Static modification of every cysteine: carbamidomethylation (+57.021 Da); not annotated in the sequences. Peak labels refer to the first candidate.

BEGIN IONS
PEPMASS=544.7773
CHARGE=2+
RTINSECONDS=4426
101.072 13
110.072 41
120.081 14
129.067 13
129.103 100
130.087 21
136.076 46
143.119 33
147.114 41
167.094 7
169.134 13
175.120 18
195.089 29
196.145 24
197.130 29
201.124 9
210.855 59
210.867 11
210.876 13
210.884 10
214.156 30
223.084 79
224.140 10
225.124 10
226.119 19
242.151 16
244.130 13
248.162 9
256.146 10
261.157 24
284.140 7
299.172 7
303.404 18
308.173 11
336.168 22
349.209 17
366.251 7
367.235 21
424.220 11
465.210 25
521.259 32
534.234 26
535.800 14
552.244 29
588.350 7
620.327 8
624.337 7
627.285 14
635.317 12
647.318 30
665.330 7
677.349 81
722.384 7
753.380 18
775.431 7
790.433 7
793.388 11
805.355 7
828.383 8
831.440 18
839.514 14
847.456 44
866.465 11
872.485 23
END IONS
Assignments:
147.114: y1 +K
261.157: y2 +N
424.220: y3 +Y
624.337: y5 +SL
753.380: y6 +E
866.465: y7 +I
223.084: b2 +[Formyl]-GH
336.168: b3 +I
465.210: b4 +E
552.244: b5 +S
665.330: b6 +L
129.103: y1-H2O
130.087: y1-NH3
244.130: y2-NH3
534.234: b5-H2O
647.318: b6-H2O
195.089: a2
308.173: a3
110.072: imm. H
136.076: imm. Y
Candidates:
* [Formyl]-GHIESLYNK (90%)
Modified residues: formylation on the N-terminus | Chemical formula: C48H73N13O16 | Monoisotopic mass: 1087.5298 Da | Matched intensity: 44% | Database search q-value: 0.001 | Observed mass: 1087.540 Da

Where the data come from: Material from Drosophila melanogaster was analysed. Digestion protease: trypsin. The experiment used HCD for fragmentation.